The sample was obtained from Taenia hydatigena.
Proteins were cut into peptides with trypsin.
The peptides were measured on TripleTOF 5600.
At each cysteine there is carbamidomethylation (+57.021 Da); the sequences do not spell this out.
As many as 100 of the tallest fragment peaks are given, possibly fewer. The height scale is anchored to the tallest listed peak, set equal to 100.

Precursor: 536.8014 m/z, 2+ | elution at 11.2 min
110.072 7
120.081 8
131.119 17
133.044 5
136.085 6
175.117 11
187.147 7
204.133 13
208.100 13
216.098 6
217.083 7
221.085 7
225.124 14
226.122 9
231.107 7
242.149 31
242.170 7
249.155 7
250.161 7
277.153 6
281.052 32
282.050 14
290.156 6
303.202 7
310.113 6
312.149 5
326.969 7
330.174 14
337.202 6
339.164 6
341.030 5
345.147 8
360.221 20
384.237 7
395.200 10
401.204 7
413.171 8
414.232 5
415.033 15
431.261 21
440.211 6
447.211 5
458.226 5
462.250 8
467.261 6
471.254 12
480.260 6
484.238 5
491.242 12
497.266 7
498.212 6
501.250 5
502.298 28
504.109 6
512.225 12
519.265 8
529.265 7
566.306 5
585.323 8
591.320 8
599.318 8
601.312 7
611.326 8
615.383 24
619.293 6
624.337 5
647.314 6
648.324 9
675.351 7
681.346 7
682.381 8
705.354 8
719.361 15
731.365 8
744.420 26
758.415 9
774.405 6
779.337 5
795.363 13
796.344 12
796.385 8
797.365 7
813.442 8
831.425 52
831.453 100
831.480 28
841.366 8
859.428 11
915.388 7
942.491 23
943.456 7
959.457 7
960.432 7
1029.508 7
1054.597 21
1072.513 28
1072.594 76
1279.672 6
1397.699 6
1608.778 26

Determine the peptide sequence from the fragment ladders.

Since the precursor at m/z 536.8014 has charge 2+, its neutral mass is 1071.588 Da.

For the y series, read from the C-terminus and start from water plus a proton (19.018):
y2 204.133: +185.115 = a gap that fits G + K (order open)
y3 303.202: +99.069 = V
y4 360.221: +57.019 = G
y5 431.261: +71.040 = A
y6 502.298: +71.037 = A
y7 615.383: +113.085 = L/I
y8 744.420: +129.037 = E
y9 831.453: +87.033 = S
Last y ion to MH+: 241.14 = a gap that fits L/I + Q (order open)

b ions in order from the N-terminus, measured from a proton (1.007):
b2 242.149: +241.142 = a gap that fits L/I + Q (order open)
b4 458.226: +216.077 = a gap that fits D + T, or E + S (order open)

Together the steps give {241.142}SELAAGV{185.115}, with each open stretch written as its mass. Leu and Ile weigh the same, so both are written L.

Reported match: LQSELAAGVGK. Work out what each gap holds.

LQ accounts for the 241.142 gap (calc. 241.143).
GK accounts for the 185.115 gap (calc. 185.116).
Peptide mass: 1071.592 Da (calculated).

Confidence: high, 99%
Peaks accounted for:
y(2)	204.133
b(2)-NH3	225.124
b(2)	242.149
y(3)	303.202
y(4)	360.221
internal SELA	401.204
y(5)-NH3	414.232
y(5)	431.261
b(4)-H2O	440.211
b(4)	458.226
y(10)-H2O^2	471.254
y(10)^2	480.260
y(6)	502.298
y(7)	615.383
b(6)-H2O	624.337
y(8)	744.420
y(9)-H2O	813.442
y(9)	831.453
y(10)-NH3	942.491
prec	1072.594